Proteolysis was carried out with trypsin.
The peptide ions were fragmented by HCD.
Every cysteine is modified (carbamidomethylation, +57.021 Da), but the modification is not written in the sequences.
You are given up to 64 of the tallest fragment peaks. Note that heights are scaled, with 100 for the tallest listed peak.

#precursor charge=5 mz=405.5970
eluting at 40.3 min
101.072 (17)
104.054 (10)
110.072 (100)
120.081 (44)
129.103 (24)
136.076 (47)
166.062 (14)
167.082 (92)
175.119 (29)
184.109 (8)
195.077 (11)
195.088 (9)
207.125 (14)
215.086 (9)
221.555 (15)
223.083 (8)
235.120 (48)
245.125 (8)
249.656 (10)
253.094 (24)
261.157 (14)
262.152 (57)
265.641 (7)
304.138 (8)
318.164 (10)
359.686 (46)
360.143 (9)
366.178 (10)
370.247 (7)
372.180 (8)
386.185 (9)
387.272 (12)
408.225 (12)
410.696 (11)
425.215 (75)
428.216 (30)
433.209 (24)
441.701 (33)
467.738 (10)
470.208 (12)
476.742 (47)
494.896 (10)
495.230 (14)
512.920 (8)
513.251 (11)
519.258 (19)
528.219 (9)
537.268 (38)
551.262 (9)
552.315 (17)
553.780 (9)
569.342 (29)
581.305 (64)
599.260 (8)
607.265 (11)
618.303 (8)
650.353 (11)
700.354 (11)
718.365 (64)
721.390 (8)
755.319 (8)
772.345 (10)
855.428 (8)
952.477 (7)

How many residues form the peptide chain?
Residue count: 17.

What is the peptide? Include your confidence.
1. QMLDHFQATPHHGVYSR (prob. 99%)

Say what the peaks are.
110.07	imm(H)
425.22	y3
581.31	y5
718.37	y6
262.15	y2
235.12	int PH
136.08	imm(Y)
476.74	y8(2+)
359.69	y6(2+)
120.08	imm(F)
441.70	b7-H2O(2+)
428.22	y7(2+)
175.12	y1
253.09	int DH
101.07	a1
207.13	int PH-CO
470.21	b4-H2O
607.27	b5-H2O
700.35	y12(2+)
513.25	y13(3+) iso1
104.05	imm(M)
772.35	b6
366.18	int LDH
467.74	y8-H2O(2+)
318.16	y8(3+)
551.26	y14(3+)
195.09	int HG
553.78	y10-H2O(2+)
528.22	int DHFQ
304.14	b5-H2O(2+)
372.18	int PHH
855.43	y7
245.13	y2-NH3
512.92	y13(3+)
755.32	b6-NH3
618.30	y11-NH3(2+)
952.48	y8

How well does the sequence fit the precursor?
Theoretical m/z 405.5969; mass error +0.2 ppm.

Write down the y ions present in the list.
y1, y2, y3, y5, y6, y7, y8, y12, y13 and y14.

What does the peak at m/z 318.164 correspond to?
The peak at m/z 318.164 is the ion y8(3+), which here means the last 8 residues (PHHGVYSR), charge 3+.

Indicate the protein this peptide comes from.
Dipeptidyl peptidase 9 (DPP9, Q86TI2), residues 107 to 123.